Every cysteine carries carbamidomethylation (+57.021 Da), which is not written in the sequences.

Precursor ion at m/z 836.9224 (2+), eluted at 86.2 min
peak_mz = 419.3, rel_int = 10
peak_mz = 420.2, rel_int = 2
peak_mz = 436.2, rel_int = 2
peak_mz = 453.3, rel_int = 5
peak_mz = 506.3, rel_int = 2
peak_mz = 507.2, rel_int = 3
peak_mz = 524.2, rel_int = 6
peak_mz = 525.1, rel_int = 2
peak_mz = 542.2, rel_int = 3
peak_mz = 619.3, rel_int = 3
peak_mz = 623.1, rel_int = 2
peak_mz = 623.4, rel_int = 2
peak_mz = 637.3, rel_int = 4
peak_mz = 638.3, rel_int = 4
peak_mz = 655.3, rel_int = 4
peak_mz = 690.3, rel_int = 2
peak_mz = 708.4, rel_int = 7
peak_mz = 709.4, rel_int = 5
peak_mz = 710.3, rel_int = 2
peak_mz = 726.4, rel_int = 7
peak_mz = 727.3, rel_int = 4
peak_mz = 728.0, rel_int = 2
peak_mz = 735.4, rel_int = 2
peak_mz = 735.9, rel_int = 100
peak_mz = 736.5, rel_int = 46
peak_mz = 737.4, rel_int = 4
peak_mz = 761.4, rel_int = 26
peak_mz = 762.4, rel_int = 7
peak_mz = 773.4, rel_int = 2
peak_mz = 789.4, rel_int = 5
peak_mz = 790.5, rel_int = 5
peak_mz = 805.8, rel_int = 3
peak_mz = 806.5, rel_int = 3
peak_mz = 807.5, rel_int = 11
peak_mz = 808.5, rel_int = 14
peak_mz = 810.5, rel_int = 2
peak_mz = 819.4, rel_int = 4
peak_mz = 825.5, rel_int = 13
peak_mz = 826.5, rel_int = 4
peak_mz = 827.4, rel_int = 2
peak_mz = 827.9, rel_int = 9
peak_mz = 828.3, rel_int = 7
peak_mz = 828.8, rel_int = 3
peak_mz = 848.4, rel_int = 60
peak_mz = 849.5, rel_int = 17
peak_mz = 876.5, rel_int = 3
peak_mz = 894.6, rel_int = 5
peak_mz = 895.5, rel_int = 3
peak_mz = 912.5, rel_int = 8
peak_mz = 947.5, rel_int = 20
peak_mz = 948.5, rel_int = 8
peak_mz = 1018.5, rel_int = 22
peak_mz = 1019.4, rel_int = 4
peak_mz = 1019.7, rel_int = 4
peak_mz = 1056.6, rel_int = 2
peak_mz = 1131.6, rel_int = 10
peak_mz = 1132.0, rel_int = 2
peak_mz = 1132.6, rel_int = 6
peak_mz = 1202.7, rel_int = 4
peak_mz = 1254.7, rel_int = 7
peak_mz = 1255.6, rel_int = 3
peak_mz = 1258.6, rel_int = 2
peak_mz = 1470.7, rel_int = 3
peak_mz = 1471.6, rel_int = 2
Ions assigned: 419.3 [y3 +PFR], 761.4 [y6 +PNM], 848.4 [y7 +S], 947.5 [y8 +V], 1018.5 [y9 +A], 1131.6 [y10 +L], 1202.7 [y11 +A], 735.9 [y14²⁺ +PGN], 542.2 [b6], 655.3 [b7 +L], 726.4 [b8 +A], 825.5 [b9 +V], 912.5 [b10 +S], 1254.7 [b13 +PNM], 453.3 [b5-H2O], 524.2 [b6-H2O], 637.3 [b7-H2O], 708.4 [b8-H2O], 807.5 [b9-H2O], 808.5 [b9-NH3], 894.6 [b10-H2O], 827.9 [precursor-H2O²⁺], 420.2 [y3 M+1], 525.1 [b6-H2O M+1], 727.3 [b8 M+1], 762.4 [y6 M+1], 826.5 [b9 M+1], 849.5 [y7 M+1], 948.5 [y8 M+1], 1019.4 [y9 M+1], 1255.6 [b13 M+1]
Candidates, best first:
1. TTPGNALAVSPNMPFR | 0.99
Monoisotopic mass: 1671.8403 Da
Precursor mass error: -6.0 ppm
Protein: Calmodulin (AB1Y20_003892, A0AB34J7Z0)
Position in protein: 101-116
Observed mass: 1671.830 Da
Order taken from the database: P3-N5, P11-M13, P14-R16

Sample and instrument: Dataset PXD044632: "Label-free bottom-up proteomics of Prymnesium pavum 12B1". The sample derives from Prymnesium parvum. The sample: strain: 12B1; material: lyophilized cell pellet; extract: tryptic peptides (urea/SDS lysate). Digestion protease: trypsin. The fragmentation method was CID, and the measurements were made on Orbitrap Fusion. Expect fragment mass errors of up to 0.5 m/z.